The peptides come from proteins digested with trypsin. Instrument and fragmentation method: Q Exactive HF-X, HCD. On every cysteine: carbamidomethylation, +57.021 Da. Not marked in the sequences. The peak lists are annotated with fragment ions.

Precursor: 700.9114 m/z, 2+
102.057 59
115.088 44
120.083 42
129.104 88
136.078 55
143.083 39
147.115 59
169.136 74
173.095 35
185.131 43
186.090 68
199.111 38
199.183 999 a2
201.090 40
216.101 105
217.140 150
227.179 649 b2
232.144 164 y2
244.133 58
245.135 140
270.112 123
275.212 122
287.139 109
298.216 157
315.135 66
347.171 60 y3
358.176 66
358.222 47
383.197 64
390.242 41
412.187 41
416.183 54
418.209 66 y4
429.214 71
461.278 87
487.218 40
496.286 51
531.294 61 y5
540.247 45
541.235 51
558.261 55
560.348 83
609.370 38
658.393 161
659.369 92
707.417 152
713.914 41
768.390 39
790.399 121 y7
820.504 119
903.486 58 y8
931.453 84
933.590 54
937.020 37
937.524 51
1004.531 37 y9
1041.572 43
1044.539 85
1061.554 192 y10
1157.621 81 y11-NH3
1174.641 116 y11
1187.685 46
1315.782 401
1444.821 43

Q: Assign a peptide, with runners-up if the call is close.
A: ILIGTLMQIAN[Deamidated]GR, probability 99%

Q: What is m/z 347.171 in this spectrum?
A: Identity of m/z 347.171: y3 - the last 3 residues (NGR), charge 1+.

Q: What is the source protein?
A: tRNA pseudouridine synthase A (truA, A0A2R7ZU35, Carnobacterium divergens), residues 203 to 215.

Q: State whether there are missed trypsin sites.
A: There are none.